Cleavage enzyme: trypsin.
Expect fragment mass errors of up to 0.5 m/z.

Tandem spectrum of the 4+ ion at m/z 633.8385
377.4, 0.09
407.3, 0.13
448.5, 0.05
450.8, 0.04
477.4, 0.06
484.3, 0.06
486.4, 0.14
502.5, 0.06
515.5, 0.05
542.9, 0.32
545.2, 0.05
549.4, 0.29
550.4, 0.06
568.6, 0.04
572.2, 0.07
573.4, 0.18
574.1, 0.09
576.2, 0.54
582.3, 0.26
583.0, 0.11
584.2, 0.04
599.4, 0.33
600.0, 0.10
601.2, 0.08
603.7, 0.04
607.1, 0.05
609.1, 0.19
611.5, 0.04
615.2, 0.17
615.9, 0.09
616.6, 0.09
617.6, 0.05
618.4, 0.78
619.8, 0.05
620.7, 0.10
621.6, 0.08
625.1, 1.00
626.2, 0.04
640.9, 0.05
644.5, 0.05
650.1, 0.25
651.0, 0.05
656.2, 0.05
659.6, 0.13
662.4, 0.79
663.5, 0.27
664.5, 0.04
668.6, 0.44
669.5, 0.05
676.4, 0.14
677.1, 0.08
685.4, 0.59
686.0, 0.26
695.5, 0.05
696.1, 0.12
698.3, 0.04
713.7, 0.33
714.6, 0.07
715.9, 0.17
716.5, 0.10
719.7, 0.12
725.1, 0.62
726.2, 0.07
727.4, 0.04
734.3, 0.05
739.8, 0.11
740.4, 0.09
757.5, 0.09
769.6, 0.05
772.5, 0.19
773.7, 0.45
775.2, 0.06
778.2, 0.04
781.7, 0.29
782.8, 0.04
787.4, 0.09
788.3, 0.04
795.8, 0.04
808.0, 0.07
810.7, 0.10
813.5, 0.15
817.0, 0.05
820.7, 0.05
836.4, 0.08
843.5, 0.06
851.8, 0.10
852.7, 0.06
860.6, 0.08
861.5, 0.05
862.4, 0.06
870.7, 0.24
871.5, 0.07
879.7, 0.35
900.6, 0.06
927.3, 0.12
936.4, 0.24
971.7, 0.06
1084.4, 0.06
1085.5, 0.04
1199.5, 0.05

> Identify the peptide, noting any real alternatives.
{"LKDDEIVSAIITAGEDSILTATEK": "confident, 99%"}

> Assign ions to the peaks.
377.4 y3, 549.4 y5, 662.4 y6, 862.4 y8, 582.3 y11^2+, 668.6 y13^2+, 725.1 y14^2+, 781.7 y15^2+, 817.0 y16^2+, 860.6 y17^2+, 813.5 b7, 407.3 b7^2+, 900.6 b8, 486.4 b9^2+, 542.9 b10^2+, 599.4 b11^2+, 650.1 b12^2+, 685.4 b13^2+, 713.7 b14^2+, 879.7 b17^2+, 936.4 b18^2+, 757.5 y7-H2O, 676.4 b13-H2O^2+, 550.4 y5 iso1, 663.5 y6 iso1

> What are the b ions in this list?
b7, b8, b9, b10, b11, b12, b13, b14, b17 and b18.

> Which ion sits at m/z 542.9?
What appears at m/z 542.9 is b10^2+, namely the first 10 residues (LKDDEIVSAI), charge 2+.